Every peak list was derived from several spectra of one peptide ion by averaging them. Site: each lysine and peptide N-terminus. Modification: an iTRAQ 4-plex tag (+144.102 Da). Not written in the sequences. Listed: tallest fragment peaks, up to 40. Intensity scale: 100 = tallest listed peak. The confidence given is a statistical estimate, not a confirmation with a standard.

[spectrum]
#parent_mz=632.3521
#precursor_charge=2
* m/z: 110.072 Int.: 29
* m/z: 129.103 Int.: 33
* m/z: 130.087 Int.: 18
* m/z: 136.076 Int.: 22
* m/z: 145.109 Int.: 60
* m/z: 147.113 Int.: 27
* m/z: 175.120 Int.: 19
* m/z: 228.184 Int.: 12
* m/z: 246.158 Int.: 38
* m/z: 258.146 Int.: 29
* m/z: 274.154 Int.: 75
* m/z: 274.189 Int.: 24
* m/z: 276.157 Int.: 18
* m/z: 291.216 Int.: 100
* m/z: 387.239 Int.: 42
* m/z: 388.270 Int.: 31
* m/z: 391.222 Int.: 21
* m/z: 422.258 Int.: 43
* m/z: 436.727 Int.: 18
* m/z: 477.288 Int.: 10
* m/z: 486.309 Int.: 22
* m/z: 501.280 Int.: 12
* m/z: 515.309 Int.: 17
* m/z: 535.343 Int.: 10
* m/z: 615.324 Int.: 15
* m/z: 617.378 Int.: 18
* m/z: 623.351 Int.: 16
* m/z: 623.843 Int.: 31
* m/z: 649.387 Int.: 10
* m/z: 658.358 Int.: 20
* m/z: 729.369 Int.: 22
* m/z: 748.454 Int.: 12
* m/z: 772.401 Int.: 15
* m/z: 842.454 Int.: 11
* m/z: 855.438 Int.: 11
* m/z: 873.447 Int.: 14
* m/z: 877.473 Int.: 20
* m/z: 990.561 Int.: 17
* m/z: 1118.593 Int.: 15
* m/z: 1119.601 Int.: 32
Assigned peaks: 145.109 -> cleaved tag | 246.158 -> a1 | 274.154 -> b1 | 274.189 -> y1-NH3 | 291.216 -> y1 | 387.239 -> b2 | 422.258 -> y2 | 501.280 -> b3 | 535.343 -> y3 | 615.324 -> b4 | 623.351 -> prec-H2O++ | 623.843 -> prec-NH3++ | 649.387 -> y4 | 729.369 -> b5 | 842.454 -> b6 | 877.473 -> y6 | 990.561 -> y7
Plausible peptides:
1. EINNNIMK - high
Intensity explained: 54%

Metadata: Sample: Plasmodium falciparum. Ion dissociation was performed by HCD.